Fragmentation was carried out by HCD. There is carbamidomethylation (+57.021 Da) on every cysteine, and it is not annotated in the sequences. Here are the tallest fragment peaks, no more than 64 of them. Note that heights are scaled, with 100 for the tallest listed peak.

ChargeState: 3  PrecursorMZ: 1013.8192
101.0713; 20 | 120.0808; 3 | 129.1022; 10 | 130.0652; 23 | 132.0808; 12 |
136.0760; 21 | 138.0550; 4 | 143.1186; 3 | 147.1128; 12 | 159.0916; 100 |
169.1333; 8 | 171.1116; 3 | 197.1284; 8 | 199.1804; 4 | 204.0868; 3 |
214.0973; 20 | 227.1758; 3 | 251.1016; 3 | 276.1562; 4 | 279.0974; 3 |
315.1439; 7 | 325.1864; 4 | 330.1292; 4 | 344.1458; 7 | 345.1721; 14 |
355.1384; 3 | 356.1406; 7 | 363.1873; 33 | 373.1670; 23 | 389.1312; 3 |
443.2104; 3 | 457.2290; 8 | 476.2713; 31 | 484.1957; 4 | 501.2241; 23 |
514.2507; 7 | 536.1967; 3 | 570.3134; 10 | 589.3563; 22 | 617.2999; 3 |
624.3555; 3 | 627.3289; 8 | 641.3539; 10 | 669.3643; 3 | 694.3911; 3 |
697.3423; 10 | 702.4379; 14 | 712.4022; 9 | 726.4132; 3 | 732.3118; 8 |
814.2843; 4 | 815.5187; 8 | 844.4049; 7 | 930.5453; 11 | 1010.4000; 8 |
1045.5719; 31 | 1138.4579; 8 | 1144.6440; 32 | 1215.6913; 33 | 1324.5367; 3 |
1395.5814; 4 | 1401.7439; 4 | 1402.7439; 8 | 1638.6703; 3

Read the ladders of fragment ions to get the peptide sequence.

The precursor ion at m/z 1013.8192 carries charge 3+, so its neutral mass is 3038.436 Da.

y ladder, read from the C-terminal end, beginning with water plus a proton (19.018):
y1 147.1128: +128.0950 = K
y2 276.1562: +129.0434 = E
y3 363.1873: +87.0311 = S
y4 476.2713: +113.0840 = L/I
y5 589.3563: +113.0850 = L/I
y6 702.4379: +113.0816 = L/I
y7 815.5187: +113.0808 = L/I
y8 930.5453: +115.0266 = D
y9 1045.5719: +115.0266 = D
y10 1144.6440: +99.0721 = V
y11 1215.6913: +71.0473 = A
Taking the last y ion from MH+ leaves 1823.75 = a gap that this step does not resolve

b series from the N-terminal end, starting value H+ (1.007):
b2 373.1670: +372.1597 = perhaps W + W
b3 501.2241: +128.0571 = Q
b5 697.3423: +196.1182 = tentatively P + V, order unknown
b6 844.4049: +147.0626 = F
b ion 1395.5814: +551.1765 = a gap that this step does not resolve
b ion 1638.6703: +243.0889 = tentatively D + Q, or E + N, or G + W, order unknown

Between the cleavages of b 1638.6703 and y 1215.6913, by the precursor mass: 186.09 = W

Sequence with mass gaps: [372.1597]Q[196.1182]F[551.1765][243.0889]WAVDDLLLLSEK. Read L as L or I.

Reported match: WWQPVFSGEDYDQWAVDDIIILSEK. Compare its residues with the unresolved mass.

Gap 372.1597 -> WW (372.159)
Gap 196.1182 -> PV (196.121)
Gap 551.1765 -> SGEDY (551.186)
Gap 243.0889 -> DQ (243.086)
Whole peptide: calculated 3038.434 Da, measured 3038.436.

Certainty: 99%
Fragment annotation: immonium Q 101.07, immonium F 120.08, y1-H2O 129.10, immonium Y 136.08, internal AV-CO 143.12, y1 147.11, immonium W 159.09, internal PV-CO 169.13, internal AV 171.11, internal PV 197.13, internal II-CO 199.18, internal II 227.18, internal DY-CO 251.10, y2 276.16, internal DY 279.10, internal WQ 315.14, internal QPV 325.19, internal VDD 330.13, internal DDI 344.15, a2 345.17, y3 363.19, b2 373.17, internal SGED 389.13, internal VDDI 443.21, internal DDII 457.23, y4 476.27, b3-NH3 484.20, b3 501.22, y5 589.36, b5 697.34, y6 702.44, y7 815.52, b6 844.40, y8 930.55, y9 1045.57, y10 1144.64, y11 1215.69, b11 1395.58, y12 1401.74, b13 1638.67